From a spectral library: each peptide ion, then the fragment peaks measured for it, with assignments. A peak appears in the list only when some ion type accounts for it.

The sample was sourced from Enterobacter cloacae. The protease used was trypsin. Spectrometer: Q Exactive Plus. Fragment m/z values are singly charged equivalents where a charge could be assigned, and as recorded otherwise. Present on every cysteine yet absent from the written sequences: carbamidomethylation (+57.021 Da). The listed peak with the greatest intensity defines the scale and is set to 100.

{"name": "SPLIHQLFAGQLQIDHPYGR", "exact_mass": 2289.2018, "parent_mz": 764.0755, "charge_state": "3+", "productMz": [175.119, 185.093, 280.166, 298.175, 492.257, 629.319, 659.350, 744.350, 751.374, 857.432, 863.444, 985.486, 1098.572, 1192.651, 1283.651, 1614.845, 1879.957, 2290.208], "height": [42, 19, 11, 46, 58, 69, 12, 23, 11, 37, 20, 52, 34, 23, 12, 16, 77, 100], "ion": ["y1+", "b2+", "b3-H2O+", "b3+", "y4+", "y5+", "b6-NH3+", "y6+", "y13++", "y7+", "y15-NH3++", "y8+", "y9+", "b11+", "y11+", "y14+", "y16+", "precursor+"]}
Est. probability: 99%

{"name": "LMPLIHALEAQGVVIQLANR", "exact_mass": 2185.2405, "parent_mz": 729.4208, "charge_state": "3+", "productMz": [175.120, 211.145, 217.138, 242.151, 245.133, 289.163, 360.200, 461.290, 532.328, 584.319, 601.345, 645.411, 714.429, 776.456, 813.498, 912.566, 969.589, 1018.584, 1089.621, 1097.647, 1168.679, 1274.700, 1297.726, 1373.769, 1410.809, 1481.849, 1618.907, 1924.106, 1942.145], "height": [18, 8, 35, 8, 12, 9, 20, 7, 13, 11, 55, 10, 85, 9, 100, 15, 45, 12, 11, 7, 13, 23, 12, 14, 13, 10, 13, 8, 35], "ion": ["y1+", "internal PL", "a2+", "internal IQ", "b2+", "y2+", "y3+", "internal PLIH", "internal PLIHA", "y5-NH3+", "y5+", "internal PLIHAL", "y6+", "b7+", "y7+", "y8+", "y9+", "b9+", "b10+", "y10+", "y11+", "b12+", "y12+", "b13+", "y13+", "y14+", "y15+", "y18-H2O+", "y18+"]}
Est. probability: 99%